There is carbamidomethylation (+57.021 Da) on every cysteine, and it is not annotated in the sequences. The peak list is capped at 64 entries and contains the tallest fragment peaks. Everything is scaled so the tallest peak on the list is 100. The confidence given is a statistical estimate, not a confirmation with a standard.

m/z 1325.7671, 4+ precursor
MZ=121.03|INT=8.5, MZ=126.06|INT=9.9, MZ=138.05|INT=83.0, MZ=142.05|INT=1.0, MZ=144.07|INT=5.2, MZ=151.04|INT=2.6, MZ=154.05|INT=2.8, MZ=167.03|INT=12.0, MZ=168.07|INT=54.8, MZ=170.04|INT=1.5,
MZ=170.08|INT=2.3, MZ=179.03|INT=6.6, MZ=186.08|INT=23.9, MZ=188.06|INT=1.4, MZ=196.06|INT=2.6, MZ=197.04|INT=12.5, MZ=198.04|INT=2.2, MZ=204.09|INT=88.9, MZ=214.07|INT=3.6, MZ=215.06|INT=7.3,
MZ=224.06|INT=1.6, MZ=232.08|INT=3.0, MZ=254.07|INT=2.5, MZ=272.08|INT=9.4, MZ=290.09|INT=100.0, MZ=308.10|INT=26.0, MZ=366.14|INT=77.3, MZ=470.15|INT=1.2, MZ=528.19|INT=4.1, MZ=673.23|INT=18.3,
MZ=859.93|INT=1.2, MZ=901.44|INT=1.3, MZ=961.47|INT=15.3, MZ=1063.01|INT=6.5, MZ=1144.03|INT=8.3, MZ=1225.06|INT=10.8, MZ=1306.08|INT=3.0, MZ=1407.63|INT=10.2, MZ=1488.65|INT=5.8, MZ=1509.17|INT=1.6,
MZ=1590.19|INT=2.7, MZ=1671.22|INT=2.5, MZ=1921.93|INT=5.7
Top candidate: unassigned
Measured neutral mass: 5299.039 Da

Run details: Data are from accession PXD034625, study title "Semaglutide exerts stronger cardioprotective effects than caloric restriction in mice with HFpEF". Material from Mus musculus was analysed. Experimental condition: material: blood plasma. The proteins had been digested by trypsin. Ion dissociation was performed by HCD.